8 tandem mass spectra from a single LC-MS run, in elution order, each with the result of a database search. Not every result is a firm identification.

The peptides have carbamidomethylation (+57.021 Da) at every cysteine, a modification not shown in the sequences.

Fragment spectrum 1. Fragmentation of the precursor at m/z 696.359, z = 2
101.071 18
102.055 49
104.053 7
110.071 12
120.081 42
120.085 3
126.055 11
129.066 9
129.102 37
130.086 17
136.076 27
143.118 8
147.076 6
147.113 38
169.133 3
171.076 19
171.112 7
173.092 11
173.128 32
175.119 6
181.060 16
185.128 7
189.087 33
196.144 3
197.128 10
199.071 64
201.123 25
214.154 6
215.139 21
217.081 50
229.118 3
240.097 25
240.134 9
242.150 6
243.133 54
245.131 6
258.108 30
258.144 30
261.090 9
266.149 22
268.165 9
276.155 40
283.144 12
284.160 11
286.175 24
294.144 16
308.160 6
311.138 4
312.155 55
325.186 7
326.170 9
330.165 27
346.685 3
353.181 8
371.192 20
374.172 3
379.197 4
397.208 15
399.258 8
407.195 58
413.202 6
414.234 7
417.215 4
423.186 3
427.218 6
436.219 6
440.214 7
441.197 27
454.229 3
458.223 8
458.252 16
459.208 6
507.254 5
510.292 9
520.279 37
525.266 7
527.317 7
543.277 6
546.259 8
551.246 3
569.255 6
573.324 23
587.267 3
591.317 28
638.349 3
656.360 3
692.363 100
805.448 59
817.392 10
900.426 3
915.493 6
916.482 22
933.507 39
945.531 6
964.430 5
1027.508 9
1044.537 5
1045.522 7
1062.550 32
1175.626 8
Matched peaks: 692.363 (y6); 199.071 (b2-H2O); 805.448 (y7); 407.195 (y3); 312.155 (b3-H2O); 243.133 (internal LE); 217.081 (b2); 102.055 (a1); 276.155 (y2); 933.507 (y8); 147.113 (y1); 129.102 (y1-H2O); 520.279 (y4); 189.087 (a2); 1062.550 (y9); 173.128 (internal SL-CO); 258.144 (y2-H2O); 258.108 (internal EQ); 591.317 (y5); 330.165 (b3); 441.197 (b4-H2O); 201.123 (internal SL); 240.097 (internal EQ-H2O); 286.175 (internal ITA); 916.482 (y8-NH3); 215.139 (internal IT); 371.192 (internal LEQ); 101.071 (imm Q); 130.086 (y1-NH3); 458.252 (y8-H2O 2+); 173.092 (internal TA); 197.128 (internal IT-H2O); 268.165 (internal ITA-H2O); 261.090 (internal ME); 399.258 (internal ITAL); 353.181 (internal LEQ-H2O); 1175.626 (y10); 458.223 (internal SLEQ); 185.128 (internal AL); 104.053 (imm M); 414.234 (internal QITA); 1045.522 (y9-NH3); 214.154 (internal QI-CO); 242.150 (internal QI); 569.255 (b5-H2O); 459.208 (b4); 245.131 (internal LM); 915.493 (y8-H2O); 1044.537 (y9-H2O); 417.215 (internal TALM); 587.267 (b5); 374.172 (internal LME); 346.685 (y6 2+)
Suggested sequence: ESLEQITALMEK
Confidence: 99%
Close rivals: nothing close

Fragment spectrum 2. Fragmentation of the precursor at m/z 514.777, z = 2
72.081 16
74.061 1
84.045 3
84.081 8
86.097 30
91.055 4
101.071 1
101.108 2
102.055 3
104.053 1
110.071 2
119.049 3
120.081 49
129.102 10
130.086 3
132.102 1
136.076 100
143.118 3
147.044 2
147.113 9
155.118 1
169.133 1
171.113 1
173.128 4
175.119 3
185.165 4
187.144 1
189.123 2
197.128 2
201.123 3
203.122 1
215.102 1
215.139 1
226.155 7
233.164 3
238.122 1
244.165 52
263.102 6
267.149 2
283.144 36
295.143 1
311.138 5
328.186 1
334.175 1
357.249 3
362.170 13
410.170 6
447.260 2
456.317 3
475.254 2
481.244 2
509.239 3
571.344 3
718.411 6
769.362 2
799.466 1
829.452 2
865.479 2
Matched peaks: 136.076 (imm Y); 244.165 (y2); 120.081 (imm F); 283.144 (a2); 86.097 (imm L/I); 72.081 (imm V); 362.170 (internal FDV); 129.102 (y1-H2O); 147.113 (y1); 84.081 (imm K-NH3); 226.155 (y2-H2O); 263.102 (internal FD); 718.411 (y6); 410.170 (internal FFD); 311.138 (b2); 130.086 (y1-NH3); 357.249 (y3); 509.239 (internal FFDV); 571.344 (y5); 456.317 (y4); 267.149 (internal FF-CO); 101.108 (imm K); 865.479 (y7); 475.254 (internal FDVI); 295.143 (internal FF); 215.102 (internal DV); 328.186 (internal DVI)
Suggested sequence: YFFDVIPK
Confidence: 50%
Close rivals: YFFDVLPK (50%)

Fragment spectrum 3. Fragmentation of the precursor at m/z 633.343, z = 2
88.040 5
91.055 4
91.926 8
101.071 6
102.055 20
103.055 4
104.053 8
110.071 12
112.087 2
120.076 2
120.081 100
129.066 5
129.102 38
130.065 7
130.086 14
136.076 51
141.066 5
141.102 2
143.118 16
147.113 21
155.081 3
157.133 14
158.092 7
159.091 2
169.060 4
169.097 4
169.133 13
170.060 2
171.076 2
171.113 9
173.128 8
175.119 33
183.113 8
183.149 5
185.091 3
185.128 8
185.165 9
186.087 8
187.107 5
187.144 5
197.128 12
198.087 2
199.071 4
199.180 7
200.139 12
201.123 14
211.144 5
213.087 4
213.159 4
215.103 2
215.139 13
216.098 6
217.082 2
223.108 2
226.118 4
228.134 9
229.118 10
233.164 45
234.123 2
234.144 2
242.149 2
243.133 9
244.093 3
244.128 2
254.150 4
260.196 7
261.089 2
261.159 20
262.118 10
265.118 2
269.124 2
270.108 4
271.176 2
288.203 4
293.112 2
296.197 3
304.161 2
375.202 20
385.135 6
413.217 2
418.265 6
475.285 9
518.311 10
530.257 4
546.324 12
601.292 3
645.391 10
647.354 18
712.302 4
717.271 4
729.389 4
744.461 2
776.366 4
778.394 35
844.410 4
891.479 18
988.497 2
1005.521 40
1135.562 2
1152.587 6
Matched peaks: 120.081 (imm F); 233.164 (a2); 1005.521 (y8); 778.394 (y6); 175.119 (y1); 261.159 (b2); 375.202 (b3); 102.055 (imm E); 647.354 (y5); 891.479 (y7); 518.311 (y4); 104.053 (imm M); 158.092 (y1-NH3); 1152.587 (y9); 288.203 (y2); 271.176 (y2-NH3); 112.087 (imm R-NH3); 988.497 (y8-NH3); 1135.562 (y9-NH3)
Suggested sequence: IFNLMEMVIR
Confidence: 99%
Close rivals: nothing close

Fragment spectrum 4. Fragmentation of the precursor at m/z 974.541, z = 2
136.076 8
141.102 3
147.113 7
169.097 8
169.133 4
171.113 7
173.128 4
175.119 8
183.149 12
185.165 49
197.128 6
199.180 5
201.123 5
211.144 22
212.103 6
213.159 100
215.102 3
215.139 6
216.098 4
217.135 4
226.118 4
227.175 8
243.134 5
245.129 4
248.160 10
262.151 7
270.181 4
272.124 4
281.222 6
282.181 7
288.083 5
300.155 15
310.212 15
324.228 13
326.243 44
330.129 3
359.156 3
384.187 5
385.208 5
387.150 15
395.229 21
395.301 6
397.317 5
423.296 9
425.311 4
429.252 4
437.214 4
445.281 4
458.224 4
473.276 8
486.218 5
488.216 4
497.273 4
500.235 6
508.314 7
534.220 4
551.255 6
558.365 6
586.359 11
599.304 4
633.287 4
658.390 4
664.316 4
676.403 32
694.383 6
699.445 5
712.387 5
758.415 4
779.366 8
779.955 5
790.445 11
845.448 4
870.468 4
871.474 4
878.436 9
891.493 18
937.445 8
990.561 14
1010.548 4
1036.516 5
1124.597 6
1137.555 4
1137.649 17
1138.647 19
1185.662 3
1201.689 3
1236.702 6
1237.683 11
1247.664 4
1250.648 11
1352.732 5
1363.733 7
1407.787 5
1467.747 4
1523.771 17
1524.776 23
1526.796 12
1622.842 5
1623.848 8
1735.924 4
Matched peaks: 213.159 (b2); 185.165 (a2); 326.243 (b3); 676.403 (y6); 1524.776 (y14 iso1); 395.229 (y3); 891.493 (y8); 1523.771 (y14); 387.150 (internal VGDD); 990.561 (y9); 790.445 (y7); 248.160 (y2); 1623.848 (y15 iso1); 227.175 (internal LL); 169.097 (internal PA); 147.113 (y1); 282.181 (internal PAI); 508.314 (y4); 1236.702 (y11); 694.383 (b7-H2O); 212.103 (internal NP); 1622.842 (y15); 201.123 (internal VT); 385.208 (internal LVGD); 199.180 (internal LL-CO); 712.387 (b7); 397.317 (a4); 288.083 (internal GDD); 384.187 (internal TNPA); 216.098 (internal TN); 425.311 (b4); 270.181 (internal LVG); 429.252 (internal PAIF); 1735.924 (y16); 658.390 (y6-H2O); 272.124 (internal VGD); 173.128 (internal VT-CO); 330.129 (internal DDV); 141.102 (internal PA-CO); 215.102 (internal DV)
Suggested sequence: VLLVGDDVFVTNPAIFTK
Confidence: 99%
Close rivals: nothing close

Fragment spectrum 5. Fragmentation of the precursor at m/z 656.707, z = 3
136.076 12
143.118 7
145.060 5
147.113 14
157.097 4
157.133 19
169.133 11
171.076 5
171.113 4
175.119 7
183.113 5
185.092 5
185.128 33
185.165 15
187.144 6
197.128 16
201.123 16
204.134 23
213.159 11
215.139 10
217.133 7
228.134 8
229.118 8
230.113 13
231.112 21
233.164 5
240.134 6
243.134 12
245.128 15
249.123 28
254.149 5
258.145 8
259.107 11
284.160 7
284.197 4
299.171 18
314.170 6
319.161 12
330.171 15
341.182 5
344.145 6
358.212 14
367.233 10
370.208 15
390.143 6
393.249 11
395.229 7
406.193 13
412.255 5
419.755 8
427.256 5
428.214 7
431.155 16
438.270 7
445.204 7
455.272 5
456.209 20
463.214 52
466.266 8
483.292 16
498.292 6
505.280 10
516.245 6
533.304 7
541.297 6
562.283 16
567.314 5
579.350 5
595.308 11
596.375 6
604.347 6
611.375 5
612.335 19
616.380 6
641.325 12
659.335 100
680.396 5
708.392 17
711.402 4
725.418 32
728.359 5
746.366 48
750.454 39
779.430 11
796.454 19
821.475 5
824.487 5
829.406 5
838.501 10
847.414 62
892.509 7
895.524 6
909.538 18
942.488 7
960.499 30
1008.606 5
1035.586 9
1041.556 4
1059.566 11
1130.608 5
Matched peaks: 659.335 (y7); 847.414 (y9); 463.214 (y5); 746.366 (y8); 185.128 (b2); 725.418 (b7); 960.499 (y10); 204.134 (y2); 456.209 (internal PVGSD); 157.133 (a2); 299.171 (internal ALN); 909.538 (b9); 708.392 (b7-NH3); 197.128 (internal PV); 483.292 (b5); 562.283 (y6); 185.165 (internal VL-CO); 330.171 (y7 2+); 370.208 (internal ALNA); 147.113 (y1); 406.193 (y4); 319.161 (y3); 641.325 (y7-H2O); 243.134 (internal LE); 1059.566 (y11); 169.133 (internal PV-CO); 213.159 (internal VL); 838.501 (b8); 215.139 (internal LT); 228.134 (internal LN); 466.266 (b5-NH3); 942.488 (y10-H2O); 284.160 (internal SPV); 143.118 (internal AV-CO); 445.204 (y5-H2O); 428.214 (internal NALE); 395.229 (b4-NH3); 596.375 (b6); 187.144 (internal LT-CO); 314.170 (internal ALE); 821.475 (b8-NH3); 412.255 (b4); 254.149 (internal PVG); 145.060 (internal GS); 829.406 (y9-H2O); 579.350 (b6-NH3); 185.092 (internal SP); 341.182 (internal SPVG); 728.359 (y8-H2O); 1008.606 (b10); 1130.608 (y12); 427.256 (internal ALEL); 1041.556 (y11-H2O); 157.097 (internal VG); 284.197 (internal LAV); 171.113 (internal AV)
Suggested sequence: IALNALELAVLTSPVGSDGK
Confidence: 99%
Close rivals: nothing close

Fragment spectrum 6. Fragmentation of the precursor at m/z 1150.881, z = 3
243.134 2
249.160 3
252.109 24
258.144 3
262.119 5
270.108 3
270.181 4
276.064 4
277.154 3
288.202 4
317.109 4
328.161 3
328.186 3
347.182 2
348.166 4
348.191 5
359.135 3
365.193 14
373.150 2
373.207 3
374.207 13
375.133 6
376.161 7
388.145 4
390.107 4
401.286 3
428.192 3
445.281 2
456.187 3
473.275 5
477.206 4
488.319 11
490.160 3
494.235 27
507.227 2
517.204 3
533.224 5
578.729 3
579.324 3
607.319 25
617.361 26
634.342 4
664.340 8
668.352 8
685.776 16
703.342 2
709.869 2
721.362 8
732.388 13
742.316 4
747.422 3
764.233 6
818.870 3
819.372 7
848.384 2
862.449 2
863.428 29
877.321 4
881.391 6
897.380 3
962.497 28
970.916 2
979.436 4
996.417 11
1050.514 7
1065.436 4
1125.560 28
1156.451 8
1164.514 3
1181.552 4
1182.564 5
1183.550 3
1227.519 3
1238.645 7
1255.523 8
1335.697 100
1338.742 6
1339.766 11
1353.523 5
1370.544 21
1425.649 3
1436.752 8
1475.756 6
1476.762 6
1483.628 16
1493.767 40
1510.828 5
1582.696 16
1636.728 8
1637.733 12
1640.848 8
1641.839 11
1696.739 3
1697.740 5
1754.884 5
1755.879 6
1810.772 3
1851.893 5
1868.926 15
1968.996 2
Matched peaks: 1335.697 (y11); 1493.767 (y13); 863.428 (y7); 1125.560 (y9); 962.497 (y8); 494.235 (b4); 617.361 (y5); 607.319 (b5); 252.109 (b2); 1370.544 (b12); 685.776 (b12 2+); 1582.696 (b14); 1483.628 (b13); 1868.926 (y16); 365.193 (b3); 732.388 (y6); 374.207 (internal PLY); 1641.839 (y14 iso1); 996.417 (b9); 488.319 (y4); 1436.752 (y12); 664.340 (b6); 1640.848 (y14); 668.352 (y11 2+); 1156.451 (b10); 1255.523 (b11); 721.362 (b7); 1238.645 (y10); 376.161 (internal NNF); 375.133 (internal DCV); 1755.879 (y15 iso1); 881.391 (b8); 1476.762 (y13-H2O iso1); 1475.756 (y13-H2O); 1851.893 (y16-NH3); 473.275 (internal PLYV); 1754.884 (y15); 262.119 (internal NF); 1353.523 (b12-NH3); 1697.740 (b15 iso1); 477.206 (b4-NH3); 276.064 (internal CD); 979.436 (b17 2+); 742.316 (b13 2+); 348.166 (b3-NH3); 288.202 (y2); 390.107 (internal GGCD); 579.324 (a5); 490.160 (internal DCVD); 1696.739 (b15); 897.380 (b16-NH3 2+); 328.186 (internal VDL); 328.161 (internal VNN); 401.286 (y3); 578.729 (b10 2+); 277.154 (internal LY); 1810.772 (b16); 1227.519 (a11); 249.160 (internal LY-CO); 709.869 (y12-H2O 2+); 243.134 (internal LE); 347.182 (b3-H2O); 970.916 (b17-NH3 2+)
Suggested sequence: NHLEIGGCDCVDLVNNFGTPLYVMDESLIR
Confidence: 99%
Close rivals: nothing close

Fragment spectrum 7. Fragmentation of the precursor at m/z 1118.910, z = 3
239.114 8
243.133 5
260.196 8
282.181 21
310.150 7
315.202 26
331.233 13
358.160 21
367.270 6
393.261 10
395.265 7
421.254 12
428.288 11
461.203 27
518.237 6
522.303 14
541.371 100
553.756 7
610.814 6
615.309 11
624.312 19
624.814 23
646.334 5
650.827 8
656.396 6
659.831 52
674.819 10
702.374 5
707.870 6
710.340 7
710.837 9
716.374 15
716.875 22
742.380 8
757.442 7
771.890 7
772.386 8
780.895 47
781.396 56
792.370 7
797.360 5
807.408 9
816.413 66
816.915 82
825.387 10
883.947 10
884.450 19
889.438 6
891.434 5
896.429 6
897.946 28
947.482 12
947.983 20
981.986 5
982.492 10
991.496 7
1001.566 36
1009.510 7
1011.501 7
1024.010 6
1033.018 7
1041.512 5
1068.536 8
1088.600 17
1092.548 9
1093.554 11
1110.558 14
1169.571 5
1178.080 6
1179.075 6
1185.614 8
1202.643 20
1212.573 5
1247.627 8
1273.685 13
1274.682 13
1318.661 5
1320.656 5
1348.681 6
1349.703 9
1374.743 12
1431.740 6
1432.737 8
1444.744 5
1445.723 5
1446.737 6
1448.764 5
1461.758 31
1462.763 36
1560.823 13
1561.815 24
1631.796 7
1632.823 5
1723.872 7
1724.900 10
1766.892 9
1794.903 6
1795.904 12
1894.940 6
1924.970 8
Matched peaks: 541.371 (y5); 816.915 (b16 2+ iso1); 816.413 (b16 2+); 781.396 (b15 2+ iso1); 659.831 (b13 2+); 780.895 (b15 2+); 1462.763 (y14 iso1); 1001.566 (y9); 1461.758 (y14); 897.946 (b17 2+); 461.203 (internal PFTD); 1561.815 (y15 iso1); 624.814 (b12 2+ iso1); 716.875 (b14 2+ iso1); 282.181 (internal PLA); 947.983 (b18 2+ iso1); 1202.643 (y11); 624.312 (b12 2+); 1088.600 (y10); 716.374 (b14 2+); 522.303 (b5); 1110.558 (b11); 331.233 (y3); 1274.682 (y12 iso1); 1560.823 (y15); 1273.685 (y12); 421.254 (b4); 947.482 (b18 2+); 1374.743 (y13); 1795.904 (b17 iso1); 1093.554 (b11-H2O iso1); 615.309 (b12-H2O 2+); 825.387 (b8); 393.261 (a4); 982.492 (b19-H2O 2+ iso1); 1766.892 (a17); 1092.548 (b11-H2O); 807.408 (b16-H2O 2+); 239.114 (internal HT); 650.827 (b13-H2O 2+); 772.386 (b15-H2O 2+ iso1); 1432.737 (b14 iso1); 1247.627 (b12); 260.196 (y2); 1185.614 (y11-NH3); 1009.510 (b10); 395.265 (internal PLAI); 757.442 (y7); 991.496 (b10-H2O); 310.150 (internal AHT); 771.890 (b15-H2O 2+); 1723.872 (y16); 1794.903 (b17); 1431.740 (b14); 656.396 (y6); 896.429 (b9); 981.986 (b19-H2O 2+); 243.133 (internal IE); 1041.512 (b20 2+); 1444.744 (y14-NH3); 1318.661 (b13)
Suggested sequence: LVAHTGMDALTHAIEAYVSTANSPFTDPLAIK
Confidence: 99%
Close rivals: nothing close

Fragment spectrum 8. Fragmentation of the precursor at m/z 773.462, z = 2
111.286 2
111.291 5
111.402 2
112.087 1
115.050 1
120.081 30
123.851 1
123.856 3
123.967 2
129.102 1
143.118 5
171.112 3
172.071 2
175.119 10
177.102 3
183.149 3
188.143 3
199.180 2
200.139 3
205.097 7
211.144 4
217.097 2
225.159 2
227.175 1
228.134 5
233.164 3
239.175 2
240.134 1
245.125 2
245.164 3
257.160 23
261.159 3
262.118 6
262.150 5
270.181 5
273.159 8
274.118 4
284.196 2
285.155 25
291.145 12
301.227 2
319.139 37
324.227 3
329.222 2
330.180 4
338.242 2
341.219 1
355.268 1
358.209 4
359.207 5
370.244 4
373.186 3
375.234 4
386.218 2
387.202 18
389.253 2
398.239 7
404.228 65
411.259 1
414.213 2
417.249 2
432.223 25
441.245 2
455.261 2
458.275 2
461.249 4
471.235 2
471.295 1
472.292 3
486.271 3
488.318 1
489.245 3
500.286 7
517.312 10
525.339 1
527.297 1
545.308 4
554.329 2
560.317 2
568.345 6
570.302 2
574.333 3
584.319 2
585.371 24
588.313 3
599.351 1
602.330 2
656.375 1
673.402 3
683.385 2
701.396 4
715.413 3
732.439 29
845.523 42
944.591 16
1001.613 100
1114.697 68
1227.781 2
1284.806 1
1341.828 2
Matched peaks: 1001.613 (y9); 845.523 (y8); 120.081 (imm F); 732.439 (y7); 517.312 (a5); 205.097 (b2); 500.286 (y5-H2O); 398.239 (internal GVLQ); 270.181 (internal GVL); 358.209 (y7-NH3 2+); 545.308 (b5); 701.396 (b6); 177.102 (a2); 417.249 (b4); 458.275 (b8 2+); 1341.828 (y12); 389.253 (a4); 341.219 (internal VLQ); 129.102 (y1-H2O); 112.087 (imm R-NH3); 527.297 (b5-H2O)
Suggested sequence: FGVLQRLTLADKGK
Confidence: 75%
Close rivals: nothing close

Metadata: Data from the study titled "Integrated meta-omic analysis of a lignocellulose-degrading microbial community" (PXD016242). Sample conditions: organism: SEM1b microbial consortium (Ruminiclostridium thermocellum, Coprothermobacter proteolyticus, Methanothermobacter thermautotrophicus and others); material: cells from culture; medium: spruce cellulose medium; time: 13 h. Enzyme used for proteolysis: trypsin. Acquisition: HCD on Q Exactive.